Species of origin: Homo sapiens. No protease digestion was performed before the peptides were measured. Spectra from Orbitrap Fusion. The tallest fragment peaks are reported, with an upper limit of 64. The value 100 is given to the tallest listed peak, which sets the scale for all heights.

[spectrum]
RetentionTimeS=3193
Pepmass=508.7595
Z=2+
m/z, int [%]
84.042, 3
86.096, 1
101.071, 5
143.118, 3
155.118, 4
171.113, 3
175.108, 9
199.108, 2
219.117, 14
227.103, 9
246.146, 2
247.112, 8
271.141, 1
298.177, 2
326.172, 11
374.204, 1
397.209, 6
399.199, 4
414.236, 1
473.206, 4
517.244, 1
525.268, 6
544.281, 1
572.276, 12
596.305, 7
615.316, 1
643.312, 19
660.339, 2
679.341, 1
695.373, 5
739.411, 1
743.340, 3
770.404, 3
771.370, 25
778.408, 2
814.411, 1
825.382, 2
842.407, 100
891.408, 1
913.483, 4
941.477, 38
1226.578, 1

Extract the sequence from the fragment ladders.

The neutral mass is 1015.504 Da for the 2+ precursor at m/z 508.7595.

y series read C-terminus first; origin at water plus a proton (19.018):
y? 175.108: +156.090 = perhaps R, or G + V (order unknown)
y? 246.146: +71.038 = A
y? 374.204: +128.058 = Q
y? 770.404: +396.200 = unidentified residues
From the last y ion to the intact peptide (MH+): 246.11 = perhaps M(+15.99) + V (order unknown)

b-ion series, N-terminus onward, starting at 1.007 (a proton):
b2 247.112: +246.105 = perhaps M(+15.99) + V (order unknown)
b4 473.206: +226.094 = perhaps E + P (order unknown)
b5 572.276: +99.070 = V
b6 643.312: +71.036 = A
b7 771.370: +128.058 = Q
b8 842.407: +71.037 = A
b9 941.477: +99.070 = V
Remainder from the last b ion to MH+ minus water: 57.02 = G

Result: [gap 246.105][gap 226.094]VAQAVG, incomplete where a mass is shown.

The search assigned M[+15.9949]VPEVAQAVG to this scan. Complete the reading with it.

- M[+15.9949]V: calculated 246.104, observed 246.105
- PE: calculated 226.095, observed 226.094
Whole peptide: calculated 1015.501 Da, measured 1015.504.

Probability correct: 99%
Fragment assignments: 101.07 = Q immonium, 143.12 = internal VA-CO, 171.11 = internal VA, 175.11 = y2, 199.11 = internal PE-CO, 219.12 = a2, 227.10 = internal PE, 246.15 = y3, 247.11 = b2, 271.14 = internal AQA, 326.17 = internal VPE, 374.20 = y4, 397.21 = internal PEVA, 473.21 = b4, 525.27 = internal PEVAQ, 544.28 = a5, 572.28 = b5, 596.31 = internal PEVAQA, 615.32 = a6, 643.31 = b6, 770.40 = y8, 771.37 = b7, 778.41 = b8-CH4SO, 814.41 = a8, 825.38 = b8-NH3, 842.41 = b8, 913.48 = a9, 941.48 = b9